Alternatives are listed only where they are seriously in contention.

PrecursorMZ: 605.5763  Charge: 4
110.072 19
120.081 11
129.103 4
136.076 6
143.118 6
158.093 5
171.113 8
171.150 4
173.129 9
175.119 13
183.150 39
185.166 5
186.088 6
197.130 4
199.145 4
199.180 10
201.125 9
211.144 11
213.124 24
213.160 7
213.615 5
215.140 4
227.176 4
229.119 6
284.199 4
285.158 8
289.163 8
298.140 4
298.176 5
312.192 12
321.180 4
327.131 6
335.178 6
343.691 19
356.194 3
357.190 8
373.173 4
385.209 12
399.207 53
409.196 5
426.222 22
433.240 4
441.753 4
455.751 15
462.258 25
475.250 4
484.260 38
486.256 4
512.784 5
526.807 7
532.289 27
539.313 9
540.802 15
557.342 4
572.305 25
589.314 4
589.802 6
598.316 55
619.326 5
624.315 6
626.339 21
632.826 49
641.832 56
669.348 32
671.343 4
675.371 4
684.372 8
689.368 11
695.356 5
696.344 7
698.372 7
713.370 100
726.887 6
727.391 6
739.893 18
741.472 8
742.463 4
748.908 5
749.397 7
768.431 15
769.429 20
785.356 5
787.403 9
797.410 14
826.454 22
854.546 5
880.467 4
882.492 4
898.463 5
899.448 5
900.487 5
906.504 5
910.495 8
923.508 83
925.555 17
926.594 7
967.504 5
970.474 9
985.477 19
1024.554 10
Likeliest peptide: RLFDHQLGLDSLTPISSIHNR
Conf.: 99%
Share of listed intensity explained: 72% | Bonds covered: 16 of 20 | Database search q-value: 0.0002 | Precursor neutral mass: 2418.276 Da
Matched peaks: y1 = 175.119 | y2 = 289.163 | y3 = 426.222 | y3++ = 213.615 | y5 = 626.339 | y6 = 713.370 | y6++ = 357.190 | y7 = 826.454 | y8 = 923.508 | y8++ = 462.258 | y9 = 1024.554 | y9++ = 512.784 | b4 = 532.289 | b5 = 669.348 | b5++ = 335.178 | b6 = 797.410 | b6++ = 399.207 | b7 = 910.495 | b7++ = 455.751 | b8 = 967.504 | b8++ = 484.260 | b9++ = 540.802 | b10++ = 598.316 | b11++ = 641.832 | b12++ = 698.372 | y1-NH3 = 158.093 | y3-NH3 = 409.196 | y6-H2O = 695.356 | y6-NH3 = 696.344 | b8-H2O++ = 475.250 | b10-H2O++ = 589.314 | b10-NH3++ = 589.802 | b11-H2O++ = 632.826 | b12-H2O++ = 689.368 | b13-H2O++ = 739.893 | a7 = 882.492 | int(LG-CO) = 143.118 | int(LG) = 171.113 | int(SL-CO) = 173.129 | int(PI-CO) = 183.150 | int(LT-H2O) = 197.130 | int(SL) = 201.125 | int(PI) = 211.144 | int(LT) = 215.140 | int(LD) = 229.119 | int(LGL) = 284.199 | int(PIS) = 298.176 | int(LTP) = 312.192 | int(GLDS) = 373.173 | int(PISS) = 385.209 | imm. H = 110.072 | imm. F = 120.081
Probably co-isolated: NAVALALSPVVR (2+), giving b2 = 186.088 | b3 = 285.158 | b4 = 356.194 | y5 = 557.342 | y8 = 854.546

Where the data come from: Digestion enzyme: trypsin. How were the ions fragmented? By HCD.